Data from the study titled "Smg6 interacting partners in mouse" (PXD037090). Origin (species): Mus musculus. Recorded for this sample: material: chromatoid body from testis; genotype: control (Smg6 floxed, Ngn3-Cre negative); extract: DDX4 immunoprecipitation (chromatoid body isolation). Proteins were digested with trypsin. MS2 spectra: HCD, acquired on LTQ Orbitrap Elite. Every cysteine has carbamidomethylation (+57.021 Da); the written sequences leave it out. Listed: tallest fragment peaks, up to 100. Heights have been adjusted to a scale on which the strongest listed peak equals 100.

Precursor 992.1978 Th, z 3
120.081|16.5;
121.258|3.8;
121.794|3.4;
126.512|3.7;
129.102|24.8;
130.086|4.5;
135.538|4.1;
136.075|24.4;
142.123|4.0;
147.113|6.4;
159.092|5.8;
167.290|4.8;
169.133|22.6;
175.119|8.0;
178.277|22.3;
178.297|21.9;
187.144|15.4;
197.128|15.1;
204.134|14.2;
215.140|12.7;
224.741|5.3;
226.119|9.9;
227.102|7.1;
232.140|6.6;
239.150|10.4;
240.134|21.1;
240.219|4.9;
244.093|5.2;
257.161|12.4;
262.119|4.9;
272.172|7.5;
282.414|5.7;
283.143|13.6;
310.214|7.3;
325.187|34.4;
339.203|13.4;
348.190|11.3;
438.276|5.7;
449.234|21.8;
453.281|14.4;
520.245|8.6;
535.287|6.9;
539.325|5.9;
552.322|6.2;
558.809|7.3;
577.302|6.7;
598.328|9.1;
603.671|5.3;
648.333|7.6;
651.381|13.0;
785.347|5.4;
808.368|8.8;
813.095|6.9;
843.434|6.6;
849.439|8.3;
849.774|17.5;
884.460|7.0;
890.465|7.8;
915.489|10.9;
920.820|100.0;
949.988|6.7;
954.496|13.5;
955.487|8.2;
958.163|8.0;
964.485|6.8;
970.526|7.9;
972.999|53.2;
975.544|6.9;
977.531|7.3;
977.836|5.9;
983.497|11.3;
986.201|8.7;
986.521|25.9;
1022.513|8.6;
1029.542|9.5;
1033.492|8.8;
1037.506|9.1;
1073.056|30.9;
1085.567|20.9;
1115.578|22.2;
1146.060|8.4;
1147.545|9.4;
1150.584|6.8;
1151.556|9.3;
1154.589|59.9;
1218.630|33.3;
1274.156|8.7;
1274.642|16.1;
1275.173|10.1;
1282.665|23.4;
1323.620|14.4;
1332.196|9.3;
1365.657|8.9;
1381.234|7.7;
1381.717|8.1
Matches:
1. LTPVQKYSIPIVLAGRDLMACAQTGSGK, probability 0.99
PTMs: only the fixed ones
Chemical formula: C130H220N36O39S2
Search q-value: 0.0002
Assigned peaks:
| m/z | ion |
|---|---|
| 920.82 | y26+++ |
| 1154.59 | y22++ |
| 973.00 | y19++ |
| 325.19 | internal PVQ |
| 1218.63 | y23++ |
| 1073.06 | y21++ |
| 986.52 | precursor-NH3+++ |
| 129.10 | y1-H2O |
| 136.08 | Imm-Y |
| 1282.67 | y24++ |
| 449.23 | y5 |
| 187.14 | a2 |
| 197.13 | b2-H2O |
| 453.28 | internal PVQK |
| 204.13 | y2 |
| 215.14 | b2 |
| 348.19 | y4 |
| 915.49 | y18-H2O++ |
| 1029.54 | y20++ |
| 1332.20 | y25++ |
| 808.37 | y8 |
| 986.20 | precursor-H2O+++ |
| 1274.16 | y24-NH3++ |
| 1146.06 | y22-NH3++ |
| 648.33 | y7 |
| 310.21 | internal PIV |
| 964.49 | y19-NH3++ |
| 577.30 | y6 |
| 147.11 | y1 |
| 539.33 | b5 |
| 130.09 | y1-NH3 |